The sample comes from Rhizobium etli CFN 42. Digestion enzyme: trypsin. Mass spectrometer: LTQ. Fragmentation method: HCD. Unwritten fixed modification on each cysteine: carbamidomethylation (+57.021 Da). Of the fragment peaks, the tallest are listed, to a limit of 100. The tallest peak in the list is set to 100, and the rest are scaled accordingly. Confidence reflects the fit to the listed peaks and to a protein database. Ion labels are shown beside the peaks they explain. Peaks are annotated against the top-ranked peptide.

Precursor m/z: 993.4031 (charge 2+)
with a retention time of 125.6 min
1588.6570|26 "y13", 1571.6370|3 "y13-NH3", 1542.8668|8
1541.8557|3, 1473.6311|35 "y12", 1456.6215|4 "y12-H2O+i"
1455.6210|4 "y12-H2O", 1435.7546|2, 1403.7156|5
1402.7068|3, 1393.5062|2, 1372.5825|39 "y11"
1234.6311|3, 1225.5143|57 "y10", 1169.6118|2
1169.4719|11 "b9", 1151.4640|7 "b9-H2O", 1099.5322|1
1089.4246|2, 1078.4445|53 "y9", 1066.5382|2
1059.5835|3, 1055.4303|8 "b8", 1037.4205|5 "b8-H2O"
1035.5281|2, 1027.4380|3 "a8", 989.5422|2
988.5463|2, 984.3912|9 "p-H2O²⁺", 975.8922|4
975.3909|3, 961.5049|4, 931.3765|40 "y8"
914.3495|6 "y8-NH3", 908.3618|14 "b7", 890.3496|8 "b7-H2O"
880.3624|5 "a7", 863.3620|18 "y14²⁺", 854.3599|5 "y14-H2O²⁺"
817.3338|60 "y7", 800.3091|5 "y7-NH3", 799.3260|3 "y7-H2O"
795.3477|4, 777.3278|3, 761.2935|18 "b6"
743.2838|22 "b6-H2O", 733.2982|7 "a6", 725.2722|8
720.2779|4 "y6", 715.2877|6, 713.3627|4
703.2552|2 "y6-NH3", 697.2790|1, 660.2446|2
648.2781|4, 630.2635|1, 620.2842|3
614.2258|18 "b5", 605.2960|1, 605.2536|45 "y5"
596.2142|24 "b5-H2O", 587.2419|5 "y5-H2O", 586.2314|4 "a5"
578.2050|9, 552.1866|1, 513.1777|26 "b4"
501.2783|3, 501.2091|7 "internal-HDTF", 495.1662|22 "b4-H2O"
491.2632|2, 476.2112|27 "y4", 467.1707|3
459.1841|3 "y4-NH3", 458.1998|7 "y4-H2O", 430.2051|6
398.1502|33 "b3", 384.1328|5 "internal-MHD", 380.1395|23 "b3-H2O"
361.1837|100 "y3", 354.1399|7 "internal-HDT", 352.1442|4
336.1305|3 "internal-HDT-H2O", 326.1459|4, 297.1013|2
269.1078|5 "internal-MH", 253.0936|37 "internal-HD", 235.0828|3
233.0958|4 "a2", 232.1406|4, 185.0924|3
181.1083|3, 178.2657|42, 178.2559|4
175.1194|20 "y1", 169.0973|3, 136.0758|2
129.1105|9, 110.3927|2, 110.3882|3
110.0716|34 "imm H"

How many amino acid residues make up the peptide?
Length: 16 residues.

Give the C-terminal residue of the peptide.
Arginine, written R.

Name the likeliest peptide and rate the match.
1. EMHDTFFFNPDEN[+0.9840]GER (0.99)

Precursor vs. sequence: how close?
The expected m/z is 993.4022, making the error +1.0 ppm.